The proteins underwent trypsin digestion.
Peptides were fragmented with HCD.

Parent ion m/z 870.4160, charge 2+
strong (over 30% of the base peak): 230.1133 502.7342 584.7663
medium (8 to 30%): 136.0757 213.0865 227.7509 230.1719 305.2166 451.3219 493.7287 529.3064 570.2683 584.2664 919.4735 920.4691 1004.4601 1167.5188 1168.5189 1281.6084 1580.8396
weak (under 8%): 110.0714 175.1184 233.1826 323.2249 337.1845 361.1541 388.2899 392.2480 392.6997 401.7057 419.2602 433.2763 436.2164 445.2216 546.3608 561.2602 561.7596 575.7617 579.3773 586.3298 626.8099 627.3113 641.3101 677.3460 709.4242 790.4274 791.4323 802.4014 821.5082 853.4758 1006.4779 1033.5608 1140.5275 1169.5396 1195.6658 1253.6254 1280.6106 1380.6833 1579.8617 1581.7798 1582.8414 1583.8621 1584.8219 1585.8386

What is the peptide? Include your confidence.
[+304.2071]-SHGSESDYIVMPN (confidence 99%)

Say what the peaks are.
[(110.0714, "imm(H)"), (136.0757, "imm(Y)"), (213.0865, "y2-NH3"), (230.1133, "y2"), (305.2166, "cleaved tag"), (361.1541, "y3"), (392.2480, "b1"), (436.2164, "b6-H2O(2+)"), (445.2216, "b6(2+)"), (493.7287, "b7-H2O(2+)"), (502.7342, "b7(2+)"), (529.3064, "b2"), (584.2664, "b8(2+)"), (584.7663, "b8(2+) iso1"), (586.3298, "b3"), (802.4014, "b5"), (1004.4601, "b7"), (1167.5188, "b8"), (1168.5189, "b8 iso1"), (1280.6106, "b9")]